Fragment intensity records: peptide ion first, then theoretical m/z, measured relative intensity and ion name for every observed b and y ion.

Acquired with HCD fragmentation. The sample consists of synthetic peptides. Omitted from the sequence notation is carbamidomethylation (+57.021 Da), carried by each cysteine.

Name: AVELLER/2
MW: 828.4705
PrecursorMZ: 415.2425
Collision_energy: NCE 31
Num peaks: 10
171.113 32 b2
175.119 19 y1
265.668 1 y4²⁺
300.155 7 b3
304.162 12 y2
413.239 1 b4
417.246 22 y3
530.330 36 y4
659.372 100 y5
758.441 4 y6

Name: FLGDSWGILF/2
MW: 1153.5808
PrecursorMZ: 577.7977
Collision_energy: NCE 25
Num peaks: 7
166.086 100 y1
261.160 15 b2
279.170 22 y2
876.425 22 b8
894.436 44 y8
989.509 28 b9
1007.520 5 y9

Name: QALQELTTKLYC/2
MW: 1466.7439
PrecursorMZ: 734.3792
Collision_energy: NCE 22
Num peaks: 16
179.048 69 y1
200.103 10 b2
313.187 9 b3
342.112 64 y2
563.827 10 b10²⁺
570.288 8 b5
578.289 11 y9²⁺
583.291 13 y4
645.359 21 b11²⁺
684.339 14 y5
785.386 41 y6
898.470 12 y7
1027.513 26 y8
1126.647 36 b10
1155.571 100 y9
1289.710 30 b11

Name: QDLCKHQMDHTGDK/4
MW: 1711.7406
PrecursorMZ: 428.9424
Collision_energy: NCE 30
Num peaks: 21
147.113 67 y1
210.608 8 y4²⁺
244.093 6 b2
262.140 28 y2
279.138 24 y5²⁺
311.136 23 y8³⁺
319.161 63 y3
336.651 7 y6²⁺
356.822 23 y9³⁺
391.684 18 b6²⁺
452.864 35 y11³⁺
490.559 14 y12³⁺
517.208 100 b4
522.886 17 b13³⁺
528.901 13 y13³⁺
534.730 47 y9²⁺
557.268 24 y5
598.777 9 y10²⁺
672.295 20 y6
678.793 20 y11²⁺
803.335 11 y7

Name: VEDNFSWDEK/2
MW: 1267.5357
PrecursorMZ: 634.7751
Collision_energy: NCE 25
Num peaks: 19
147.113 5 y1
229.118 56 b2
276.155 11 y2
344.145 12 b3
391.182 12 y3
458.188 5 b4
463.206 1 y7²⁺
520.720 1 y8²⁺
577.262 16 y4
585.241 5 y9²⁺
605.257 8 b5
664.294 43 y5
692.289 1 b6
811.362 19 y6
925.405 17 y7
993.395 2 b8
1040.432 100 y8
1122.438 1 b9
1169.475 27 y9

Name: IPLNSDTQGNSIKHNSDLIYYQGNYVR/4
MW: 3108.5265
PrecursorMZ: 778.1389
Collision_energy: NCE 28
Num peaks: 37
175.119 10 y1
211.144 11 b2
274.187 5 y2
324.228 3 b3
368.690 2 y6²⁺
437.251 5 y3
438.271 4 b4
450.222 5 y7²⁺
525.303 2 b5
531.754 3 y8²⁺
551.294 5 y4
607.962 30 b17³⁺
608.315 100 y5
640.330 10 b6
645.657 13 b18³⁺
661.674 2 y16³⁺
683.352 5 b19³⁺
690.685 6 y17³⁺
728.699 4 y18³⁺
736.374 64 y6
741.378 4 b7
810.410 4 b15²⁺
853.926 2 b16²⁺
869.436 5 b8
899.437 69 y7
911.440 30 b17²⁺
926.458 3 b9
935.466 3 y15²⁺
967.982 37 b18²⁺
992.008 2 y16²⁺
1024.524 23 b19²⁺
1040.501 3 b10
1062.500 66 y8
1106.056 7 b20²⁺
1127.533 2 b11
1175.584 8 y9
1187.587 2 b21²⁺